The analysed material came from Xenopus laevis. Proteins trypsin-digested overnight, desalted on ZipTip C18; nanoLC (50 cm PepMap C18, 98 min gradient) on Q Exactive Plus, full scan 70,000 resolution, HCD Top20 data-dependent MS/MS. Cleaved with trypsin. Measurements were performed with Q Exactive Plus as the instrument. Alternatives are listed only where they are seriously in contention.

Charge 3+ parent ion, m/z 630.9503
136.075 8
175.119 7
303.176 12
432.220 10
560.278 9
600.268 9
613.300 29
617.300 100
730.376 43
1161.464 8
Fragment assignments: 617.300 = y5; 730.376 = y6; 303.176 = y2; 432.220 = y3; 560.278 = y4; 600.268 = y5-NH3; 1161.464 = b11; 136.075 = immonium Y; 175.119 = y1
Shortlist:
* [Acetyl]-VDYHM[Oxidation]TGGGGQLGQEQR: 0.90
Calculated mass: 1889.8326 Da; Precursor mass error: -1.9 ppm; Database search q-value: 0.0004; Measured neutral mass: 1889.829 Da; Residues the ladder does not order: V1-Q11